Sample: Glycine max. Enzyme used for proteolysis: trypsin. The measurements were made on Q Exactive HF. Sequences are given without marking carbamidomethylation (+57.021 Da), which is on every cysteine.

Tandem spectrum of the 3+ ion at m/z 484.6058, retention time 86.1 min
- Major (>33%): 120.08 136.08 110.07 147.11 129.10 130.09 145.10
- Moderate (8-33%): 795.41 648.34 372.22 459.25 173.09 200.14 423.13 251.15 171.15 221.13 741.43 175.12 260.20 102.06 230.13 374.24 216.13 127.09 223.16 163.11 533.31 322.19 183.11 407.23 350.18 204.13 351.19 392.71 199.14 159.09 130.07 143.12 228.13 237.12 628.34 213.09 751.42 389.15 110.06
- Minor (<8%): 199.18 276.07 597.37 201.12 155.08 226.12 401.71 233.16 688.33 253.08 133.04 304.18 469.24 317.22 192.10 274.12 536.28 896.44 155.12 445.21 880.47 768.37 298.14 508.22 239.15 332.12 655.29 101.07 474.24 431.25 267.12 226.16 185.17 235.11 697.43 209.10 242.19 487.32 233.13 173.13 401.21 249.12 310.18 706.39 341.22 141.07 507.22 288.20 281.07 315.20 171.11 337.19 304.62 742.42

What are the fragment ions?
y1 = 147.11; y2 = 260.20; y3 = 317.22; y4 = 374.24; y5 = 487.32; y8 = 880.47; b2 = 251.15; b3 = 322.19; b4 = 459.25; b4++ = 230.13; b6++ = 351.19; b7++ = 401.71; y1-H2O = 129.10; y1-NH3 = 130.09; y2-H2O = 242.19; b3-H2O = 304.18; b7-H2O++ = 392.71; b8-H2O++ = 474.24; a2 = 223.16; a4 = 431.25; int. LGG = 228.13; int. LGGI = 341.22; Imm-E = 102.06; Imm-H = 110.07; Imm-Y = 136.08

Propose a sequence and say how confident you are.
HLAHLETYLGGIK
Certainty: 99%

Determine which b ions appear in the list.
b2, b3, b4, b6 and b7.